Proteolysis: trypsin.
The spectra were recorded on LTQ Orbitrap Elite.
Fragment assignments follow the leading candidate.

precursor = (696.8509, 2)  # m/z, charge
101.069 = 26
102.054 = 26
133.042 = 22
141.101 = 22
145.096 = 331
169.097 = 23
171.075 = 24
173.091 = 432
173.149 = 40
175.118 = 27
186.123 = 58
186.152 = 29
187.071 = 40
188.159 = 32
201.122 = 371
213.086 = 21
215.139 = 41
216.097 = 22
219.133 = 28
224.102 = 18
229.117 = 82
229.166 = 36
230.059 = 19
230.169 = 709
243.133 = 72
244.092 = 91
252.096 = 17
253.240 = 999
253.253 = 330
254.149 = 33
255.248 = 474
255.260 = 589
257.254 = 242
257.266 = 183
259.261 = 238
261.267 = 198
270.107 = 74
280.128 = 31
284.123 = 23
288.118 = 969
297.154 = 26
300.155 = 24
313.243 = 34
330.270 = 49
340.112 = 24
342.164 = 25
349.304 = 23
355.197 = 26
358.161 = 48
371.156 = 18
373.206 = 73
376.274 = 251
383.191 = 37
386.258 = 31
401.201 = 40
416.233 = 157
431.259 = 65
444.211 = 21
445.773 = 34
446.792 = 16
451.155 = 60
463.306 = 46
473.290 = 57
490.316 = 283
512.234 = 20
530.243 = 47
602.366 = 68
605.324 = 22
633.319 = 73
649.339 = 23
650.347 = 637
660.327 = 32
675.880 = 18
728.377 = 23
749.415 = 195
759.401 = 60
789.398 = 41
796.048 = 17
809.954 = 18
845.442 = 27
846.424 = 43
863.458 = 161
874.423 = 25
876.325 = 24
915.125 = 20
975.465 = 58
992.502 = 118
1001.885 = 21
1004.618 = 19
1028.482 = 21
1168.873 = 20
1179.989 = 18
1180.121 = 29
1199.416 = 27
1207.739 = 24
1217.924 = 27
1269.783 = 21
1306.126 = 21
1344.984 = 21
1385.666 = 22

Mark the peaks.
{"immonium E": 102.05, "immonium C(cam)": 133.04, "a2": 145.10, "b2": 173.09, "tag ion": 230.17, "b3-H2O": 270.11, "b3": 288.12, "int. ADI": 300.16, "int. DIE": 358.16, "a4": 373.21, "y1": 376.27, "b4-H2O": 383.19, "b4": 401.20, "y2-NH3": 473.29, "y2": 490.32, "b5-H2O": 512.23, "b5": 530.24, "y3-NH3": 633.32, "y3": 650.35, "y4": 749.42, "y5-NH3": 846.42, "y5": 863.46, "y6-NH3": 975.47, "y6": 992.50}

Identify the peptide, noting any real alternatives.
TADIENVC(cam)NK(tmt)
Reliability: confident, 99%

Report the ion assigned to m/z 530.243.
The peak at m/z 530.243 is assigned to b5, which represents the first 5 residues (TADIE), charge 1+.

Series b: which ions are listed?
b2, b3, b4 and b5.

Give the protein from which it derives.
C-factor (MGAL_10B007794, A0A8B6CPA2), residues 65 to 74.